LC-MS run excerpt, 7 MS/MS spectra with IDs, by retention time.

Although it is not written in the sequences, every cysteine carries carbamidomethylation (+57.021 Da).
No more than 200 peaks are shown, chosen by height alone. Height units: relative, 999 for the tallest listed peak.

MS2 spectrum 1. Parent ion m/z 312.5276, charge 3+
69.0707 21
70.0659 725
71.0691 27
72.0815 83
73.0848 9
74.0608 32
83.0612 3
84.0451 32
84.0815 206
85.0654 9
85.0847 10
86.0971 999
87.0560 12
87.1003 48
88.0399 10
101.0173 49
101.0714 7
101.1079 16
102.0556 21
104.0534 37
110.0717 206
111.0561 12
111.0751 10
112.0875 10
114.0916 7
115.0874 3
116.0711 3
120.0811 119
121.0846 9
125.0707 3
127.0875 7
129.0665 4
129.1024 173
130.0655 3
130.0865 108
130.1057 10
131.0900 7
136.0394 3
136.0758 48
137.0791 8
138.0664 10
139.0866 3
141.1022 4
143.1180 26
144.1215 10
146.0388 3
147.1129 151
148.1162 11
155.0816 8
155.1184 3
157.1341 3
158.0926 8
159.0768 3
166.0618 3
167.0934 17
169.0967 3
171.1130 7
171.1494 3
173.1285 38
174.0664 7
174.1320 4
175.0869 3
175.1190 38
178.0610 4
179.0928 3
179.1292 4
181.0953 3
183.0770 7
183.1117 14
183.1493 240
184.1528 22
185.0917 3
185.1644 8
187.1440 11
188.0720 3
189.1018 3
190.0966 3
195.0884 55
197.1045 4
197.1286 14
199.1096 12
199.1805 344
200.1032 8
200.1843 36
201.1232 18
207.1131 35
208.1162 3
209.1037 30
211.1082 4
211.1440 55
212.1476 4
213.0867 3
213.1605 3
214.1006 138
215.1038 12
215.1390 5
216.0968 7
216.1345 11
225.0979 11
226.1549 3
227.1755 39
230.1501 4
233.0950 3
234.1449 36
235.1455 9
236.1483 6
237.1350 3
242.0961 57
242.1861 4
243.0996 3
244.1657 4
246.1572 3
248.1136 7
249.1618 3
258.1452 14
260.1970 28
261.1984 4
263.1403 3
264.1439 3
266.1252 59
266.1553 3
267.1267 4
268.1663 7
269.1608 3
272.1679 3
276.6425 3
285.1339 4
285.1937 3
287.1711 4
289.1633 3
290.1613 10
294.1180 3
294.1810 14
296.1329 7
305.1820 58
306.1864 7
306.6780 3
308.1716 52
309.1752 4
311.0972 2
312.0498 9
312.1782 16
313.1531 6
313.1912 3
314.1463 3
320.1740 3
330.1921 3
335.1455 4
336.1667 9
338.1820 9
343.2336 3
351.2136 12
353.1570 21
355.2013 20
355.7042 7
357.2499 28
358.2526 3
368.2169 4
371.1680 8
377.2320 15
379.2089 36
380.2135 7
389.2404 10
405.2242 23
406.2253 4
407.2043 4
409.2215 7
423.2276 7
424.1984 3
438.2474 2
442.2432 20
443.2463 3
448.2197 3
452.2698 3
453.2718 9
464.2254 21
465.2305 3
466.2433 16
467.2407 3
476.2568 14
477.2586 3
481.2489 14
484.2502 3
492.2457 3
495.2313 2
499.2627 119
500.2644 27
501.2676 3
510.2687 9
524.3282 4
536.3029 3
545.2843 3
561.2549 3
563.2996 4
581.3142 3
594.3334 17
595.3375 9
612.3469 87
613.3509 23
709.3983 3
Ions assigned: y1 147.1129 | y1(2+) 74.0608 | y2 234.1449 | y3 305.1820 | y4 442.2432 | y5 499.2627 | y6 612.3469 | y6(2+) 306.6780 | y7 709.3983 | y7(2+) 355.2013 | b2 227.1755 | y1-H2O 129.1024 | y1-NH3 130.0865 | y2-H2O 216.1345 | y3-H2O 287.1711 | y5-H2O 481.2489 | y6-H2O 594.3334 | a2 199.1805 | internal LG-CO 143.1180 | internal AS 159.0768 | internal GH-CO 167.0934 | internal LG 171.1130 | internal IP-CO 183.1493 | internal GH 195.0884 | internal HA 209.1037 | internal IP 211.1440 | internal GHA 266.1252 | internal PLG 268.1663 | internal HAS 296.1329 | internal LGH 308.1716 | internal GHAS 353.1570 | internal LGHA 379.2089 | internal PLGH 405.2242 | Imm-P 70.0659 | Imm-K-NH3 84.0815 | Imm-L/I 86.0971 | Imm-K 101.1079 | Imm-H 110.0717 | Imm-P 13C 71.0691 | Imm-K-NH3 13C 85.0847 | Imm-L/I 13C 87.1003 | Imm-H 13C 111.0751 | y1-H2O 13C 130.1057 | y1-NH3 13C 131.0900 | y1 13C 148.1162 | internal IP-CO 13C 184.1528 | a2 13C 200.1843 | internal IP 13C 212.1476 | y2 13C 235.1455 | internal GHA 13C 267.1267 | y3 13C 306.1864 | internal LGH 13C 309.1752 | y7(2+) 13C 355.7042 | internal LGHA 13C 380.2135 | internal PLGH 13C 406.2253 | y4 13C 443.2463 | y5 13C 500.2644 | y5 13C2 501.2676 | y6-H2O 13C 595.3375 | y6 13C 613.3509
Ranked matches:
  LIPLGHASK | 0.99
Molecular formula: C43H74N12O11
Cleavages seen: 7 of 8
Protein's organism: Homo sapiens

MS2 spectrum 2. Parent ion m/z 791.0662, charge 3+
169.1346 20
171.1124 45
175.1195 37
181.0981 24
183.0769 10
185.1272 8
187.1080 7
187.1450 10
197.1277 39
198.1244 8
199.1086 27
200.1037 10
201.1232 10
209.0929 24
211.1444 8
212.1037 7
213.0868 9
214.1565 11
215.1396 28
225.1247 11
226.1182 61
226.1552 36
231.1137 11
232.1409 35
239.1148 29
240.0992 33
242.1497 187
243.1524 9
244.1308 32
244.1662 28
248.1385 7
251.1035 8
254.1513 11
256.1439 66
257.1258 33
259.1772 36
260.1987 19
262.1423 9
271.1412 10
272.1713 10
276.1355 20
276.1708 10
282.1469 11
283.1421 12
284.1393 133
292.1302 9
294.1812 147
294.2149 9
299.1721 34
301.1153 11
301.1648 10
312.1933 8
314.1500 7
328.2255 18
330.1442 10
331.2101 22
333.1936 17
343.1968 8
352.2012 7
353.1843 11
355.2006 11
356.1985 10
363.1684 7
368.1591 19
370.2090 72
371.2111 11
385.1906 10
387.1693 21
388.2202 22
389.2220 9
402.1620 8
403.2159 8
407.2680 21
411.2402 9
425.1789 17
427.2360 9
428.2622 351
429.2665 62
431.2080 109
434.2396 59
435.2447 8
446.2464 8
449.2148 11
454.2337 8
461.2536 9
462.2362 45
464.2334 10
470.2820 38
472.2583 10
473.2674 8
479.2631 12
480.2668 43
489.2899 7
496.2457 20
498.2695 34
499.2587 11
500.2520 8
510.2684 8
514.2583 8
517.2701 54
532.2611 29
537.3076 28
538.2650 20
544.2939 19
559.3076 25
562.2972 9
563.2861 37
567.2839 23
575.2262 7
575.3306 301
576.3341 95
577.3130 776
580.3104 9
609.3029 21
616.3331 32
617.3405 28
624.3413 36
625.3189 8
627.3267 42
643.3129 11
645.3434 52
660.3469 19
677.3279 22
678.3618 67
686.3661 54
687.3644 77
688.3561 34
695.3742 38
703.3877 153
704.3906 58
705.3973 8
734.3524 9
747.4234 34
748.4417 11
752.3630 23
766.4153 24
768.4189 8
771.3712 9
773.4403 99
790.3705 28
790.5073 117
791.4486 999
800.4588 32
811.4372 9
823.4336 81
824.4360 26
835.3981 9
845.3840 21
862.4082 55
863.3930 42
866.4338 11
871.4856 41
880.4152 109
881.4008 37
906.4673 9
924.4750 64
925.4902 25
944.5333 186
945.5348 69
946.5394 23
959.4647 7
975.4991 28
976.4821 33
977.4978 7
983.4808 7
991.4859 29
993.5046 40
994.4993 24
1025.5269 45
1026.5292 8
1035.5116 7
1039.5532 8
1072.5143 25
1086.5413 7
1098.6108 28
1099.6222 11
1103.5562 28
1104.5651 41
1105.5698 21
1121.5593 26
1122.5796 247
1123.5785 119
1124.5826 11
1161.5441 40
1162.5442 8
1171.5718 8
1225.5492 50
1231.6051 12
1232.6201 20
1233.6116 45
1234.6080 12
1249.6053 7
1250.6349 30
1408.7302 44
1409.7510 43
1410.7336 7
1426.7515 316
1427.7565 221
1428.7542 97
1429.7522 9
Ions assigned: y2 260.1987 | y5 537.3076 | y6 624.3413 | y7 695.3742 | y8 766.4153 | y9 823.4336 | y10 924.4750 | y11 1025.5269 | y12 1122.5796 | y13 1250.6349 | b2 226.1182 | b3 283.1421 | b5 479.2631 | b6 580.3104 | b8 752.3630 | b9 880.4152 | b10 993.5046 | b11 1121.5593 | b12 1249.6053 | y9-H2O(2+) 403.2159 | y10-H2O 906.4673 | y10-NH3(2+) 454.2337 | y12-H2O 1104.5651 | y13-H2O 1232.6201 | y13-NH3 1233.6116 | b2-NH3 209.0929 | b4-NH3 363.1684 | b5-H2O 461.2536 | b5-NH3 462.2362 | b6-H2O 562.2972 | b6-NH3 563.2861 | b7-H2O 677.3279 | b8-H2O 734.3524 | b9-H2O 862.4082 | b9-NH3 863.3930 | b10-H2O 975.4991 | b10-NH3 976.4821 | b11-H2O 1103.5562 | b12-H2O 1231.6051 | a2 198.1244 | internal GAA 200.1037 | internal GPV 254.1513 | internal GQL 299.1721 | internal N[Deamidated]GQ 301.1153 | internal GPVT 355.2006 | internal QLQ 370.2090 | internal TN[Deamidated]GQ 402.1620 | internal QLQQ 498.2695 | internal QLQ 13C 371.2111 | y9 13C 824.4360 | b10 13C 994.4993 | y11 13C 1026.5292 | y12-H2O 13C 1105.5698 | y12 13C 1123.5785 | y12 13C2 1124.5826 | y13-NH3 13C 1234.6080
Ranked matches:
  QPGPVTN[Deamidated]GQLQQPTTGAASGGYIK | 0.98
Molecular formula: C102H163N29O36
Cleavages seen: 17 of 23
Protein's organism: Homo sapiens

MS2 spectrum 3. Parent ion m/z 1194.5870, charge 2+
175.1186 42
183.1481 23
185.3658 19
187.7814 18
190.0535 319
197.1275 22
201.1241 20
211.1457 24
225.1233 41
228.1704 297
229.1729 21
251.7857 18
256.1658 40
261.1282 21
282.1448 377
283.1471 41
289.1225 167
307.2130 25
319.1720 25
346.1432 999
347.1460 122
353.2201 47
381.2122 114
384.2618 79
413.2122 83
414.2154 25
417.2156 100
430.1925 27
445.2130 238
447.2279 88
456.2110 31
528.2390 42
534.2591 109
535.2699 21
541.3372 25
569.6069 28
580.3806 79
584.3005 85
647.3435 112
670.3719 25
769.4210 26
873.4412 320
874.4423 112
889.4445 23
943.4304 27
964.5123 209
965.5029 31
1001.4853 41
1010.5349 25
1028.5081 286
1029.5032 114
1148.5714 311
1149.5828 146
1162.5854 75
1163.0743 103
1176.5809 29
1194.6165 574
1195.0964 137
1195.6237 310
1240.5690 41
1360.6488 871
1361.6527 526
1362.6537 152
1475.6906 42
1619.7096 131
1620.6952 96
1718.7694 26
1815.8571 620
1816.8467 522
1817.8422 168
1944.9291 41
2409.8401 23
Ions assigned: y1 175.1186 | y3 319.1720 | y5 447.2279 | y6 534.2591 | y7 647.3435 | y9 873.4412 | y10 1001.4853 | y11 1148.5714 | y13 1360.6488 | y14 1475.6906 | y16 1619.7096 | y17 1718.7694 | y18 1815.8571 | b1 190.0535 | b2 289.1225 | b3 346.1432 | b4 445.2130 | b6 670.3719 | b7 769.4210 | b10 1028.5081 | b12 1240.5690 | b2-CH4SO 225.1233 | b3-CH4SO 282.1448 | b4-CH4SO 381.2122 | b10-CH4SO 964.5123 | b12-CH4SO 1176.5809 | a2 261.1282 | a4 417.2156 | p-CH4SO(2+) 1162.5854 | internal PV 197.1275 | internal LS 201.1241 | internal VK 228.1704 | internal VGV 256.1658 | internal VGVK 384.2618 | internal PVGSD 456.2110 | internal VK 13C 229.1729 | b3-CH4SO 13C 283.1471 | b3 13C 347.1460 | y9 13C 874.4423 | b10 13C 1029.5032 | y11 13C 1149.5828 | y13 13C 1361.6527 | y13 13C2 1362.6537 | y18 13C 1816.8467 | y18 13C2 1817.8422
Ranked matches:
  [Acetyl]-M[Oxidation]VGVKPVGSDPDFQPELSGAGSR | 0.90
Molecular formula: C102H162N28O36S
Cleavages seen: 17 of 22
Protein's organism: Homo sapiens

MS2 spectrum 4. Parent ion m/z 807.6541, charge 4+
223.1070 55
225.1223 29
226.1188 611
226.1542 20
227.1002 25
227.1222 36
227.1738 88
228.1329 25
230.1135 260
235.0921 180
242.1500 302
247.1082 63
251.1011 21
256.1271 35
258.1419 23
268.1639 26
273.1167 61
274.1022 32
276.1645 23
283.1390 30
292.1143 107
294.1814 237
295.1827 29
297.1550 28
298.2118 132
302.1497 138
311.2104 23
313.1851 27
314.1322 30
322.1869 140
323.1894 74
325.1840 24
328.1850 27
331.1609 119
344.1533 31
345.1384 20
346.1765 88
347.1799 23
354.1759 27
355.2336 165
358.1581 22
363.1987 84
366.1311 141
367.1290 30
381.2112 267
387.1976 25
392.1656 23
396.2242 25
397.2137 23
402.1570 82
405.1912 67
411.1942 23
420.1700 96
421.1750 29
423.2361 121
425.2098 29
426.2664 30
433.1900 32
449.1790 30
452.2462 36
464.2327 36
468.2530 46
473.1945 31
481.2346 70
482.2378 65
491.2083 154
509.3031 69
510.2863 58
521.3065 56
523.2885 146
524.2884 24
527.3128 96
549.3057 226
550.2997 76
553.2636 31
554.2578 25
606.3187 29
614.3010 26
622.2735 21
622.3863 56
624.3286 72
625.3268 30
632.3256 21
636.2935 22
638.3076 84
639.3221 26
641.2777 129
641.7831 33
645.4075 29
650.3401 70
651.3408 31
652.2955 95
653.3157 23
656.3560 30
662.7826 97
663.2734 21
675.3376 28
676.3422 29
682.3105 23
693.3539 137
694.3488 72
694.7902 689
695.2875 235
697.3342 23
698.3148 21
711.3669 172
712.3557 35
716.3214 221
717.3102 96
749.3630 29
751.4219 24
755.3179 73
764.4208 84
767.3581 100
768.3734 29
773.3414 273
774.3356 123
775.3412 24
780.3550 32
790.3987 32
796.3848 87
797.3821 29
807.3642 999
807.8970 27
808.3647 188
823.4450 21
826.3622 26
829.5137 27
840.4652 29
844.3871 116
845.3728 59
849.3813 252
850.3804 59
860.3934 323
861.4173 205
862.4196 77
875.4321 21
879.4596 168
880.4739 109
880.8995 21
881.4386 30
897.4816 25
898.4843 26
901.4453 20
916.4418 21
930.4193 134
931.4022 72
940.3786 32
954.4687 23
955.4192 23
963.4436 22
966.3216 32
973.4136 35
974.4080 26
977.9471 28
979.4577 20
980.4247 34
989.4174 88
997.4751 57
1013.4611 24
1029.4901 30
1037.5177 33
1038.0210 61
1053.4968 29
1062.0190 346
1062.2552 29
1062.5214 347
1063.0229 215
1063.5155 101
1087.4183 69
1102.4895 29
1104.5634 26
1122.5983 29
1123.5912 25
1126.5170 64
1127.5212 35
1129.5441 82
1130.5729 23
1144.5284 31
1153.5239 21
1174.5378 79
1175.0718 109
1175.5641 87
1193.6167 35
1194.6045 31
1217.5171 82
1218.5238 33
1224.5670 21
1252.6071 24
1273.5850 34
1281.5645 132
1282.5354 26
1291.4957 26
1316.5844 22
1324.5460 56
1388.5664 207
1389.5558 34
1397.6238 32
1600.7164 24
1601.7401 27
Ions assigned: y2 294.1814 | y3 381.2112 | y4 452.2462 | y5 523.2885 | y6 638.3076 | y7 767.3581 | y8 930.4193 | y9 1029.4901 | y19(2+) 1062.0190 | y25(3+) 901.4453 | b2 230.1135 | b3 331.1609 | b6 624.3286 | b7 711.3669 | b9 879.4596 | b11 1104.5634 | y3-H2O 363.1987 | y19-NH3(2+) 1053.4968 | b3-NH3 314.1322 | b6-H2O 606.3187 | b7-H2O 693.3539 | internal SPA 256.1271 | internal APQ 297.1550 | internal DAAS 345.1384 | internal PPVSPA 549.3057 | internal PQPTE 553.2636 | y2 13C 295.1827 | y5 13C 524.2884 | b6 13C 625.3268 | y19(2+) 13C 1062.5214 | y19(2+) 13C2 1063.0229 | y19(2+) 13C3 1063.5155
Ranked matches:
  TQTPPVSPAPQPTEERLPSSPVYEDAASFK with an M+1 precursor | 0.85
  something else | 0.15
Molecular formula: C143H220N36O49
Cleavages seen: 15 of 29
Protein's organism: Homo sapiens

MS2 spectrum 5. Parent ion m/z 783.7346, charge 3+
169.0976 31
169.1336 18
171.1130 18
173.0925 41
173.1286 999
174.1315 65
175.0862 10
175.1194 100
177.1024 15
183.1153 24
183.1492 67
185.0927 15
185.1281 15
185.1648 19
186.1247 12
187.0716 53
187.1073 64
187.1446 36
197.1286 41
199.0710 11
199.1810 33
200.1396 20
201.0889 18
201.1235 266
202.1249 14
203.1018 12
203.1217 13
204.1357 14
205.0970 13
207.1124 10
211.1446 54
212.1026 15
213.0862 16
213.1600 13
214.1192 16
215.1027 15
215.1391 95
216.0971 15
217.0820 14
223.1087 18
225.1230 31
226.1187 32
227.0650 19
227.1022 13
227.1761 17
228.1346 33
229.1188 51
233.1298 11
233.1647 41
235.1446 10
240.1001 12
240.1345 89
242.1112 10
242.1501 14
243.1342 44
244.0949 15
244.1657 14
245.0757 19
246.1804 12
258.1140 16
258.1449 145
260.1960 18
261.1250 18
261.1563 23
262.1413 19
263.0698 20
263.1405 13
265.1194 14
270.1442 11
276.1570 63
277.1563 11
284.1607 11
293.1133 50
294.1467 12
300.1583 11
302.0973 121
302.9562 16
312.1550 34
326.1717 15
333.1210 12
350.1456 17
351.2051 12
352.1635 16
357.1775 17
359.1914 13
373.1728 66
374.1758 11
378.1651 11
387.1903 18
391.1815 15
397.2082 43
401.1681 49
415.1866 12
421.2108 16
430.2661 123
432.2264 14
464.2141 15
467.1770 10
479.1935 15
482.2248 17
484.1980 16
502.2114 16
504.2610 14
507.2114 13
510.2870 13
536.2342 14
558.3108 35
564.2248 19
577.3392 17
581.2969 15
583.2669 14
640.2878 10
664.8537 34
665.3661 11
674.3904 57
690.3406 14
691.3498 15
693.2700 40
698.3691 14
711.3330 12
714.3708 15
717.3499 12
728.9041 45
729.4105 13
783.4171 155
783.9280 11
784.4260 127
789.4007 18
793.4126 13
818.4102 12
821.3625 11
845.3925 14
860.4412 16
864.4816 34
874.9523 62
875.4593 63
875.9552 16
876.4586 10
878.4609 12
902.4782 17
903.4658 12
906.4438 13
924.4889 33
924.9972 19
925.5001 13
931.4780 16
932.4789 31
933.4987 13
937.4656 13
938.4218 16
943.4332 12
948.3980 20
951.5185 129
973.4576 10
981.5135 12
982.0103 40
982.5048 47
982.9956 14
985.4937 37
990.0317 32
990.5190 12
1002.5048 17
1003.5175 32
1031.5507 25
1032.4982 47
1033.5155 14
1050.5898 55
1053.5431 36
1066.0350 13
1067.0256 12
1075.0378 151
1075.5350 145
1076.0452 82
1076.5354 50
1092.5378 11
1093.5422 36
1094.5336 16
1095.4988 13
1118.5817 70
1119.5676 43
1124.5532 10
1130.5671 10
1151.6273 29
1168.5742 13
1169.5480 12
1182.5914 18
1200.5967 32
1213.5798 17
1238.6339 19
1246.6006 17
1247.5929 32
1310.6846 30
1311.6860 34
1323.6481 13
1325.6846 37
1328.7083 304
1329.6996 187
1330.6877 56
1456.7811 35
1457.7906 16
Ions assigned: y2 276.1570 | y3(2+) 203.1018 | y5 674.3904 | y6 789.4007 | y7 902.4782 | y8 1031.5507 | y9 1118.5817 | y11 1328.7083 | y11(2+) 664.8537 | y12 1456.7811 | y12(2+) 728.9041 | y13(2+) 793.4126 | y14(2+) 874.9523 | y15(2+) 924.4889 | y16(2+) 982.0103 | y18(2+) 1075.0378 | b2 201.1235 | b3 258.1449 | b4 387.1903 | b5 502.2114 | y11-H2O 1310.6846 | y11-NH3 1311.6860 | y18-H2O(2+) 1066.0350 | b2-H2O 183.1153 | b3-H2O 240.1345 | b5-H2O 484.1980 | b6-H2O 583.2669 | b19-NH3(2+) 1093.5422 | a2 173.1286 | a4 359.1914 | internal IG 171.1130 | internal PI-CO 183.1492 | internal GE 187.0716 | internal DV-CO 187.1073 | internal SE-H2O 199.0710 | internal PI 211.1446 | internal DV 215.1027 | internal EL-CO 215.1391 | internal SE 217.0820 | internal EL-H2O 225.1230 | internal ED-H2O 227.0650 | internal LD 229.1188 | internal VY-CO 235.1446 | internal EL 243.1342 | internal ED 245.0757 | internal VY 263.1405 | internal YE-CO 265.1194 | internal YE 293.1133 | internal IGE 300.1583 | internal GED 302.0973 | internal DVY 378.1651 | internal GEDV 401.1681 | internal YEK 421.2108 | internal EDVY 507.2114 | a2 13C 174.1315 | b2 13C 202.1249 | y12(2+) 13C 729.4105 | y14(2+) 13C 875.4593 | y14(2+) 13C2 875.9552 | y14(2+) 13C3 876.4586 | y15(2+) 13C 924.9972 | y15(2+) 13C2 925.5001 | y16(2+) 13C 982.5048 | y18(2+) 13C 1075.5350 | y18(2+) 13C2 1076.0452 | y12 13C 1457.7906
Ranked matches:
  SIGEDVYEKPISELDRLEEK | 0.99
Molecular formula: C102H165N25O38
Cleavages seen: 15 of 19
Protein's organism: Homo sapiens

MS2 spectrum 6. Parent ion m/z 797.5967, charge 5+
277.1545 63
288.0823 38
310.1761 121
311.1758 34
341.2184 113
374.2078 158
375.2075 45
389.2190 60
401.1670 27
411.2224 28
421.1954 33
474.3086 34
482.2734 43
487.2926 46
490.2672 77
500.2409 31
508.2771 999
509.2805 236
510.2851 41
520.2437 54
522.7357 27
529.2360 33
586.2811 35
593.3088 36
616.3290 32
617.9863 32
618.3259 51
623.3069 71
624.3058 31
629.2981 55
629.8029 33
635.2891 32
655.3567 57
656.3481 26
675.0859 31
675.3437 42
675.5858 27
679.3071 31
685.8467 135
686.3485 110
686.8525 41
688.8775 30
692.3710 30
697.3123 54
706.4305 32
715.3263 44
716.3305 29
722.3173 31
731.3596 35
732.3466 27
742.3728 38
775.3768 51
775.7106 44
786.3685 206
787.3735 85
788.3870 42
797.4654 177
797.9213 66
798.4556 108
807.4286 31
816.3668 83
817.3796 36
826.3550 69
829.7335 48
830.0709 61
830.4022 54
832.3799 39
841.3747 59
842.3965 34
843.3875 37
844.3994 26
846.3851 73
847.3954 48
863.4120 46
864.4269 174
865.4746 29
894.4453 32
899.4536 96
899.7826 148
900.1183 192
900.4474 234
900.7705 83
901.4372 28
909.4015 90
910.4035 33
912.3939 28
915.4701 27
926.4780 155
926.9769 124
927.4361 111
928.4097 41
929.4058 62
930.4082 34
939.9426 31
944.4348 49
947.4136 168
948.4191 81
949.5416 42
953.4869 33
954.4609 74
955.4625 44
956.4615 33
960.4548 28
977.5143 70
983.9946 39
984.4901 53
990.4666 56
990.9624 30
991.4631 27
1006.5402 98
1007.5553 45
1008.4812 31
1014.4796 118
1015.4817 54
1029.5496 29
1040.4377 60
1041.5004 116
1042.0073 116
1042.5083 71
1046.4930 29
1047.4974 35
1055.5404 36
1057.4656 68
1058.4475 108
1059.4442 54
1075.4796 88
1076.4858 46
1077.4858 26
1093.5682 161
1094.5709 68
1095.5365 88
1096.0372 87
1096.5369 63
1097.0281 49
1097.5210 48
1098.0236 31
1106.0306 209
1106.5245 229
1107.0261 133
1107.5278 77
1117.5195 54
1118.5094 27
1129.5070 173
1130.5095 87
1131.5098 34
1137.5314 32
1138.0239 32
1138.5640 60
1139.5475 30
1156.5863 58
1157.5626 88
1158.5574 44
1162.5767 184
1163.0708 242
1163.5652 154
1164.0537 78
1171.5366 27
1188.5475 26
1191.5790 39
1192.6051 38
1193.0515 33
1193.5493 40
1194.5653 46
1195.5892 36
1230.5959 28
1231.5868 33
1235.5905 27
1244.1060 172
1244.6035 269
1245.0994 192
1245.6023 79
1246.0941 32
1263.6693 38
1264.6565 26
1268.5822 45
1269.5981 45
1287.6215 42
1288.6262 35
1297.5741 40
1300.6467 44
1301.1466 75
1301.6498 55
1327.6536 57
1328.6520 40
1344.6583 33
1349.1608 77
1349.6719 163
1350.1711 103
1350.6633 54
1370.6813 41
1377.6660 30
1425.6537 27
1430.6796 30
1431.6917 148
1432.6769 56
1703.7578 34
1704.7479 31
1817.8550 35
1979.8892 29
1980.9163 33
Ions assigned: y2 310.1761 | y3 411.2224 | y4 508.2771 | y5 623.3069 | y6 786.3685 | y7 899.4536 | y8 1014.4796 | y9 1129.5070 | y10(2+) 629.2981 | y11 1370.6813 | y11(2+) 685.8467 | y15(3+) 617.9863 | y16(2+) 983.9946 | y17(2+) 1041.5004 | y18(2+) 1106.0306 | y19(2+) 1162.5767 | y19(3+) 775.3768 | y20(2+) 1244.1060 | y20(3+) 829.7335 | y21(2+) 1300.6467 | y22(2+) 1349.1608 | b3 341.2184 | b10 1055.5404 | b11 1156.5863 | b12 1287.6215 | y4-H2O 490.2672 | y20-NH3(2+) 1235.5905 | b11-H2O 1138.5640 | b11-NH3 1139.5475 | b12-H2O 1269.5981 | b21-H2O(2+) 1192.6051 | p(3+) 1328.6520 | internal LY 277.1545 | internal PLY 374.2078 | internal DIRP 482.2734 | internal PLYL 487.2926 | internal PLYLED 731.3596 | internal PLY 13C 375.2075 | y4 13C 509.2805 | y4 13C2 510.2851 | y15(3+) 13C 618.3259 | y5 13C 624.3058 | y10(2+) 13C 629.8029 | y11(2+) 13C 686.3485 | y11(2+) 13C2 686.8525 | y19(3+) 13C 775.7106 | y6 13C 787.3735 | y20(3+) 13C 830.0709 | y20(3+) 13C2 830.4022 | y16(2+) 13C 984.4901 | y8 13C 1015.4817 | y17(2+) 13C 1042.0073 | y17(2+) 13C2 1042.5083 | y18(2+) 13C 1106.5245 | y18(2+) 13C2 1107.0261 | y18(2+) 13C3 1107.5278 | y9 13C 1130.5095 | y9 13C2 1131.5098 | y19(2+) 13C 1163.0708 | y19(2+) 13C2 1163.5652 | y20(2+) 13C 1244.6035 | y20(2+) 13C2 1245.0994 | y20(2+) 13C3 1245.6023 | b12 13C 1288.6262 | y21(2+) 13C 1301.1466 | y21(2+) 13C2 1301.6498 | y22(2+) 13C 1349.6719 | y22(2+) 13C2 1350.1711 | y22(2+) 13C3 1350.6633
Ranked matches:
  VLQN[Deamidated]GGDKLETMPLYLEDDIRPDIKDDIYDPTYK | 0.98
Molecular formula: C177H275N41O61S
Cleavages seen: 21 of 33
Protein's organism: Homo sapiens

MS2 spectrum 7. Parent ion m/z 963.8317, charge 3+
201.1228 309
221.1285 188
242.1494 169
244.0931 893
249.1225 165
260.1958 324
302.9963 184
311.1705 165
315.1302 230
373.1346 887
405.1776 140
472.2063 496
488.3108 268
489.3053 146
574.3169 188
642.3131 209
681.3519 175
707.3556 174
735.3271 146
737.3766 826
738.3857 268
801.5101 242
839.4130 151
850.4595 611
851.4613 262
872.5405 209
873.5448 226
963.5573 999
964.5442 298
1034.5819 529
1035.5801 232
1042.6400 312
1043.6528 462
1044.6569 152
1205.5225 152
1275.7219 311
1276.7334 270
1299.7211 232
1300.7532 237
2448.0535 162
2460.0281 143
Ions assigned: y2 260.1958 | y5 574.3169 | y6 737.3766 | y7 850.4595 | y9 1034.5819 | y12 1275.7219 | b2 244.0931 | b3 373.1346 | b4 472.2063 | internal VT 201.1228 | internal TF-CO 221.1285 | internal LGA 242.1494 | internal TF 249.1225 | internal NEA 315.1302 | internal FQE 405.1776 | y6 13C 738.3857 | y7 13C 851.4613 | y9 13C 1035.5801 | y12 13C 1276.7334
Ranked matches:
  DQEVNFQEYVTFLGALALIYNEALK with an M+1 precursor | 0.90
Molecular formula: C134H202N30O41
Cleavages seen: 9 of 24
Protein's organism: Homo sapiens

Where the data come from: Sampled organism(s): Homo sapiens. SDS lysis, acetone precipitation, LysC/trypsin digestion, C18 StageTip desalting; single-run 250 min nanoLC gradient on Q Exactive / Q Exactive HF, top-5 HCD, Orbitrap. Sample conditions: material: cell line; strain: JHOS4. Digestion was done with trypsin. For these spectra the fragmentation method was HCD.